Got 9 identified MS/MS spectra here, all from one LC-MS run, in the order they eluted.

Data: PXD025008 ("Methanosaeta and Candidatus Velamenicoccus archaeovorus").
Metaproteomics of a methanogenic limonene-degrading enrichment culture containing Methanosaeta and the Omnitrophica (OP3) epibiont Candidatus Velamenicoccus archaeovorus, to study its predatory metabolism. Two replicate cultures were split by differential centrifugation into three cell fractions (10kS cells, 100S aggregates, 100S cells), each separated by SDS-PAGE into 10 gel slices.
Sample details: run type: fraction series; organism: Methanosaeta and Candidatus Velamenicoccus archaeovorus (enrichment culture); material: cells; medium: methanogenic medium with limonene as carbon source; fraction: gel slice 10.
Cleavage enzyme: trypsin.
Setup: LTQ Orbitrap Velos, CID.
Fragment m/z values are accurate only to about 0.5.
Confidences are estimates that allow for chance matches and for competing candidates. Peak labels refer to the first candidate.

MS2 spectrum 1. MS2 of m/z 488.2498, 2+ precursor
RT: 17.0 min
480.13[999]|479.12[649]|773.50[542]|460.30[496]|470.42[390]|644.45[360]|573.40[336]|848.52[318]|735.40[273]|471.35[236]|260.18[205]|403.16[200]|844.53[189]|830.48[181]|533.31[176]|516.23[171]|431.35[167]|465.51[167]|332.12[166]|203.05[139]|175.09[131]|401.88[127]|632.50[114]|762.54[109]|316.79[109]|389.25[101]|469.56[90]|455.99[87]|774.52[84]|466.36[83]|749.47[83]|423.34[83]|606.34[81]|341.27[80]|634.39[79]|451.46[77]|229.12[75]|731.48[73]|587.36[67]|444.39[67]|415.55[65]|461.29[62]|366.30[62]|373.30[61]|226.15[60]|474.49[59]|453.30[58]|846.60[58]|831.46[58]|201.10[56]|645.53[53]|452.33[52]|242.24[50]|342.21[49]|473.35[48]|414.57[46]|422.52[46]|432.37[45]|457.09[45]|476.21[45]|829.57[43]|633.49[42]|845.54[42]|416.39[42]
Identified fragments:
480.13,prec-NH3^2
479.12,prec-H2O^2
773.50,y8
460.30,y5
644.45,y7
573.40,y6
403.16,b4
844.53,y9
516.23,b5
332.12,b3
203.05,b2
175.09,a2
389.25,y4
774.52,y8 M+1
587.36,b6
461.29,y5 M+1
201.10,y2-NH3
645.53,y7 M+1
829.57,b9
845.54,y9 M+1
Interpretation: MAEAIANGAK - near certain
Calculated mass: 974.4855 Da
Share of listed intensity explained: 52%

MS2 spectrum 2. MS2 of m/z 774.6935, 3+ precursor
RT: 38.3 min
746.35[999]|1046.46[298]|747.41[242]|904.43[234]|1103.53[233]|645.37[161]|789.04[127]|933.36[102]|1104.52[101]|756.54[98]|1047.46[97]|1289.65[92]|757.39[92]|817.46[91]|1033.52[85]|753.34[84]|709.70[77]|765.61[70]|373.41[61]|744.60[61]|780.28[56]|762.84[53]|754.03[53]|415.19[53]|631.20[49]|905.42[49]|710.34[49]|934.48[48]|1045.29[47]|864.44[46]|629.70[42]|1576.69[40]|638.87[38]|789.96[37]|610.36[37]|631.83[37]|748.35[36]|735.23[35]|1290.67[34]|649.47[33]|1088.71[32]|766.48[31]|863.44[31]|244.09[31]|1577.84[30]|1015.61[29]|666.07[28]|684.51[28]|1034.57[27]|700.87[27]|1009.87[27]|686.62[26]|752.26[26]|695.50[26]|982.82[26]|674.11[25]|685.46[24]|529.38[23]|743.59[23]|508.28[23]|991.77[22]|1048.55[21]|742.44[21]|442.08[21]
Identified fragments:
746.35,y7
1046.46,b10
747.41,y7 M+1
904.43,y9
1103.53,b11
645.37,b12^2
789.04,b15^2
933.36,b9
1104.52,b11 M+1
1047.46,b10 M+1
1289.65,b12
817.46,y8
1033.52,y10
753.34,b14^2
934.48,b9 M+1
1576.69,b15
638.87,y12^2
610.36,y11^2
1290.67,b12 M+1
1088.71,b21^2
1577.84,b15 M+1
1034.57,y10 M+1
700.87,b13-H2O^2
695.50,y13^2
Interpretation: (-17.03)-QTQPAGHTEIGWESAPSQEASK - near certain
Calculated mass: 2321.0560 Da
Share of listed intensity explained: 67%

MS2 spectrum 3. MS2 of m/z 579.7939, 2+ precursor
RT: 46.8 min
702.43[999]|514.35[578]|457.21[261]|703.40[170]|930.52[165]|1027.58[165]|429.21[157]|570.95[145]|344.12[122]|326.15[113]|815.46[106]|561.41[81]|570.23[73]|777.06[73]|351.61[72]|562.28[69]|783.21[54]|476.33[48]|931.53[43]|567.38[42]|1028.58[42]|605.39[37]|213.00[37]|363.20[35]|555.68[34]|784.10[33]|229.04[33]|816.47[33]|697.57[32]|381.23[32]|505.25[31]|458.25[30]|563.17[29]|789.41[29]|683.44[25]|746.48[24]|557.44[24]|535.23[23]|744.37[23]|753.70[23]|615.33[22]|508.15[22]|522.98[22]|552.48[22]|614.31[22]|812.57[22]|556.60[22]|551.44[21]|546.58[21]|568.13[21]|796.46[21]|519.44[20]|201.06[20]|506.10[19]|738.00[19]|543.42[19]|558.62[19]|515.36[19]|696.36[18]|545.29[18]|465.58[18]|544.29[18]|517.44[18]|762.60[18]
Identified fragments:
702.43,y6
514.35,y9^2
457.21,b4
703.40,y6 M+1
930.52,y8
1027.58,y9
429.21,a4
570.95,prec-H2O^2
344.12,b3
326.15,b3-H2O
815.46,y7
476.33,y4
931.53,y8 M+1
1028.58,y9 M+1
605.39,y5
363.20,y3
229.04,b2
816.47,y7 M+1
683.44,b6
796.46,b7
Interpretation: MPDLPEISTR - near certain
Calculated mass: 1157.5751 Da
Share of listed intensity explained: 71%

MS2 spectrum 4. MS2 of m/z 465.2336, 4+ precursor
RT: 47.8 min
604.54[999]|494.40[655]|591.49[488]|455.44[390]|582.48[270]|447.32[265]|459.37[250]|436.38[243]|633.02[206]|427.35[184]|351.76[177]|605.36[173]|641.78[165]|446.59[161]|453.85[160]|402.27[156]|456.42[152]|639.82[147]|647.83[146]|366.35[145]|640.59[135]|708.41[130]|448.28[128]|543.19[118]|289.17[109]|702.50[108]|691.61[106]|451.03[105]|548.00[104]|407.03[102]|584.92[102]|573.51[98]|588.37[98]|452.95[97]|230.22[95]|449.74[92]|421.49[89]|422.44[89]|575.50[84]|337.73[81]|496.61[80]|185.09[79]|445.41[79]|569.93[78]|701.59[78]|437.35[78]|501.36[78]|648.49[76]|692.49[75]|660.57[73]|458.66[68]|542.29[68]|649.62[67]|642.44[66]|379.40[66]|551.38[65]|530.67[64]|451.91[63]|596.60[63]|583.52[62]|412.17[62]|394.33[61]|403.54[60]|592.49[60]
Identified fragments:
494.40,y10^2
459.37,y4
402.27,y3
708.41,b6
289.17,y2
Interpretation: AYTPQFYPGSTSVGINR - very likely
Calculated mass: 1856.9057 Da
Share of listed intensity explained: 14%

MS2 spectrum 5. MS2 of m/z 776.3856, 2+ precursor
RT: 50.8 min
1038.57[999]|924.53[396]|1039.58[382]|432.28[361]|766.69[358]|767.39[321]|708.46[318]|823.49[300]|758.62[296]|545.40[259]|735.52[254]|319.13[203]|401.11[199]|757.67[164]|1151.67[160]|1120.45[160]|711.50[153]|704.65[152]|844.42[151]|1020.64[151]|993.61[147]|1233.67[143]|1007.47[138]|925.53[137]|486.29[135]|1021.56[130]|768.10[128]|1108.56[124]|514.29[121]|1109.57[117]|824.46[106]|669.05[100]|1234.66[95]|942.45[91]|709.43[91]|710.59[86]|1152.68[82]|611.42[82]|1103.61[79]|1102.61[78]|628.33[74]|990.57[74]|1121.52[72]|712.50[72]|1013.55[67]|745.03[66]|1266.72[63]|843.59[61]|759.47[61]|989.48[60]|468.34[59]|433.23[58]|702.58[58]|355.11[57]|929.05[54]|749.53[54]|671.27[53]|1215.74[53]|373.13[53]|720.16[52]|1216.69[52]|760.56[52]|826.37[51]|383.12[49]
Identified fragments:
1038.57,y9
924.53,y8
1039.58,y9 M+1
432.28,y4
767.39,prec-H2O^2
708.46,y6
823.49,y7
545.40,y5
319.13,y3
401.11,b4
1151.67,y10
1120.45,b10
844.42,b8
1020.64,y9-H2O
1233.67,b11
1007.47,b9
925.53,y8 M+1
486.29,a5
514.29,b5
824.46,y7 M+1
1234.66,b11 M+1
709.43,y6 M+1
1152.68,y10 M+1
611.42,b6-NH3
1103.61,b10-NH3
1102.61,b10-H2O
628.33,b6
990.57,b9-NH3
1121.52,b10 M+1
1266.72,y11
989.48,b9-H2O
433.23,y4 M+1
1215.74,b11-H2O
373.13,a4
826.37,b8-H2O
383.12,b4-H2O
Interpretation: IGDDINTDYIISGR - near certain
Calculated mass: 1550.7577 Da
Share of listed intensity explained: 67%

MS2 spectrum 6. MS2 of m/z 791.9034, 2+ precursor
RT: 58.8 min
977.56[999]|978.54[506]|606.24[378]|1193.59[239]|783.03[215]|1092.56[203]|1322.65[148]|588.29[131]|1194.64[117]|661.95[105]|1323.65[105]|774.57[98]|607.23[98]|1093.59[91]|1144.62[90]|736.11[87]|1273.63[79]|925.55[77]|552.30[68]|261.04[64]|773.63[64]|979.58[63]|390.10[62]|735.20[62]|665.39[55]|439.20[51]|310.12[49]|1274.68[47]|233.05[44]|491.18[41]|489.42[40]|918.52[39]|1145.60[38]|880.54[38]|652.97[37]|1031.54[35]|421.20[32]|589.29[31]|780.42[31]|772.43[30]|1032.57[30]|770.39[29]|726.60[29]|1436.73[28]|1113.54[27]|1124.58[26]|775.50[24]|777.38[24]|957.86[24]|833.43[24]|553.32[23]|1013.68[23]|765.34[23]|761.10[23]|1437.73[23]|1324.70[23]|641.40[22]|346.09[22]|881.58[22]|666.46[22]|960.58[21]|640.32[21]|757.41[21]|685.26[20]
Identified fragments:
977.56,y9
978.54,y9 M+1
606.24,b5
1193.59,y11
783.03,prec-H2O^2
1092.56,y10
1322.65,y12
588.29,b5-H2O
1194.64,y11 M+1
661.95,y12^2
1323.65,y12 M+1
607.23,b5 M+1
1093.59,y10 M+1
1144.62,b11
1273.63,b12
552.30,y4
261.04,b2
390.10,b3
665.39,y5
439.20,y3
310.12,y2
1274.68,b12 M+1
491.18,b4
489.42,y9^2
918.52,b9
1145.60,b11 M+1
880.54,y8
1031.54,b10
421.20,y3-H2O
772.43,b7-H2O
1436.73,b13
553.32,y4 M+1
1437.73,b13 M+1
881.58,y8 M+1
666.46,y5 M+1
960.58,y9-NH3
685.26,b6-H2O
Interpretation: LFETDPSGALLEYK - near certain
Calculated mass: 1581.7926 Da
Share of listed intensity explained: 81%

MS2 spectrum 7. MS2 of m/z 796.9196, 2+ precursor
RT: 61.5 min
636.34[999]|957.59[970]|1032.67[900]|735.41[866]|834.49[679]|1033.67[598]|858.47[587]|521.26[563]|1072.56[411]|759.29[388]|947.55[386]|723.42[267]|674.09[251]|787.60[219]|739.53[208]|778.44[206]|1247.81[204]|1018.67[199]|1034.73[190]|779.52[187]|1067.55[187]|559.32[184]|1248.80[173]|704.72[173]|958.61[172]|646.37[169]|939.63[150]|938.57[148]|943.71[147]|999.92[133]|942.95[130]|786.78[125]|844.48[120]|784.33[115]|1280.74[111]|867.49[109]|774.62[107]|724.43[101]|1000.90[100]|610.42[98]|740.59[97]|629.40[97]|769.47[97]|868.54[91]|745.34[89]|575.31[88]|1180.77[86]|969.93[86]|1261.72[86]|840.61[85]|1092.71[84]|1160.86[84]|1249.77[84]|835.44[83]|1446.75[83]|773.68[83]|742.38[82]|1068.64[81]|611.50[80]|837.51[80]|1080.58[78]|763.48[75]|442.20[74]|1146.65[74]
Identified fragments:
636.34,y5
957.59,b9
735.41,y6
834.49,y7
858.47,b8
521.26,y4
1072.56,b10
947.55,y8
1018.67,y9
958.61,b9 M+1
646.37,b6
939.63,b9-H2O
629.40,b6-NH3
575.31,b5
1261.72,y11
835.44,y7 M+1
1446.75,b13
742.38,b7-NH3
1146.65,y10
Interpretation: ALFDQALVVDPNYK - near certain
Calculated mass: 1591.8246 Da
Share of listed intensity explained: 48%

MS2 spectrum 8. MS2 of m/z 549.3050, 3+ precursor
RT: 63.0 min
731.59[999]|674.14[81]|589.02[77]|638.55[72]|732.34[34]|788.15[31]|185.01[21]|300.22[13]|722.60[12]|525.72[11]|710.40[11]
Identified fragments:
731.59,y14^2
674.14,y13^2
589.02,y11^2
638.55,y12^2
788.15,y15^2
185.01,b2
300.22,b3
Interpretation: ALDAVVESVLATSKDK - very likely
Calculated mass: 1644.8934 Da
Share of listed intensity explained: 95%

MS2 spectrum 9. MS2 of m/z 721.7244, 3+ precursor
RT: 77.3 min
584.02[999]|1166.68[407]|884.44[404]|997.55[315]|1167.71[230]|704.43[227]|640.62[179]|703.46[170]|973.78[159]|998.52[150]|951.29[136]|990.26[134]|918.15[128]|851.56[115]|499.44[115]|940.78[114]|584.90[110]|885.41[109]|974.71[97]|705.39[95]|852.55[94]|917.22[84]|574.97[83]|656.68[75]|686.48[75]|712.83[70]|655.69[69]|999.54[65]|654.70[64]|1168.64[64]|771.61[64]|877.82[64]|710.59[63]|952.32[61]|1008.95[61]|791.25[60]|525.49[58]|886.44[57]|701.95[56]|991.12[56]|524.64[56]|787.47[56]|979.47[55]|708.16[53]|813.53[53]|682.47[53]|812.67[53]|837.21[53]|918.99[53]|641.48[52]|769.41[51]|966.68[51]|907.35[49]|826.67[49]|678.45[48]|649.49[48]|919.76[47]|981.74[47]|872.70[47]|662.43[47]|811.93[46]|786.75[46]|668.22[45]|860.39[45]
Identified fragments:
584.02,y10^2
1166.68,y10
884.44,b9 or y16^2
997.55,b10
1167.71,y10 M+1
640.62,y11^2 or b7
703.46,y6-NH3
973.78,b18^2
998.52,b10 M+1
990.26,y18^2
851.56,y7
499.44,b10^2
940.78,y17^2
917.22,b17^2
574.97,y10-H2O^2
771.61,b8
826.67,y15^2
Interpretation: ALVLDAGMIIPSMMEFILAK - very likely
Calculated mass: 2162.1553 Da
Share of listed intensity explained: 54%